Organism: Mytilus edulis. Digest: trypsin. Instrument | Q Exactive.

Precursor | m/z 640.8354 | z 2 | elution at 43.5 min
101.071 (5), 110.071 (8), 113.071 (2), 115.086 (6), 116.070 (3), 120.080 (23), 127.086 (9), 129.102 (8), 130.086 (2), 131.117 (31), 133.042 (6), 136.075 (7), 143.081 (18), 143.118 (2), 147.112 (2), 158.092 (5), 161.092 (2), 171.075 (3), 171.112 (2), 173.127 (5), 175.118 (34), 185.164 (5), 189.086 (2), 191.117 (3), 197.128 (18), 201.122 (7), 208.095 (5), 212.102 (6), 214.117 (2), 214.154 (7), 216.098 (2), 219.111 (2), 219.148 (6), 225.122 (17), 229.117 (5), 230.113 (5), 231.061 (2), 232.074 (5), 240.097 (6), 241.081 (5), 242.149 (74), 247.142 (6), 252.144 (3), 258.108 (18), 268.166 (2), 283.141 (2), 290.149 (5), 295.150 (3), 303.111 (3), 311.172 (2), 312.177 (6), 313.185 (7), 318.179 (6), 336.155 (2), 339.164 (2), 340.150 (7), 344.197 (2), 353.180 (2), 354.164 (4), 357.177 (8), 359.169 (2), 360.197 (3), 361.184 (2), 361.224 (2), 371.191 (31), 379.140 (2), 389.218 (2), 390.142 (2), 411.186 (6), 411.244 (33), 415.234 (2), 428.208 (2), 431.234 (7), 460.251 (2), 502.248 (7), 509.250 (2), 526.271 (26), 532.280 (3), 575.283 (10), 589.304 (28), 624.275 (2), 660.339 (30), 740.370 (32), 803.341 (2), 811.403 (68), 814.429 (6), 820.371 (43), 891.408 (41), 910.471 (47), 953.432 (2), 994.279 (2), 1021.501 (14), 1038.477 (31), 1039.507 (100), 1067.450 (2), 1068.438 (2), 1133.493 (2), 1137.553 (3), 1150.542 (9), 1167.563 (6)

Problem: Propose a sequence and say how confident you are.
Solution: IQEVAVDDVHR, probability 99%

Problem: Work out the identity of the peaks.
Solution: {"1039.507": "y(9)", "242.149": "b(2)", "811.403": "y(7)", "910.471": "y(8)", "175.118": "y(1)", "411.244": "y(3)", "740.370": "y(6)", "371.191": "b(3)", "526.271": "y(4)", "258.108": "internal QE", "225.122": "b(2)-NH3", "1021.501": "y(9)-H2O", "575.283": "y(10)-H2O++", "1150.542": "y(10)-NH3", "357.177": "internal QEV", "110.071": "imm H", "214.154": "a(2)", "201.122": "internal EV-CO", "312.177": "y(2)", "240.097": "internal QE-H2O", "1167.563": "y(10)", "229.117": "internal EV", "101.071": "imm Q", "230.113": "internal QE-CO", "158.092": "y(1)-NH3", "354.164": "b(3)-NH3", "295.150": "y(2)-NH3", "339.164": "internal QEV-H2O", "171.112": "internal VA", "624.275": "y(5)-NH3", "231.061": "internal DD", "353.180": "b(3)-H2O", "509.250": "y(4)-NH3", "143.118": "internal VA-CO"}

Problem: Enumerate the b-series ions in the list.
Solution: b2 and b3.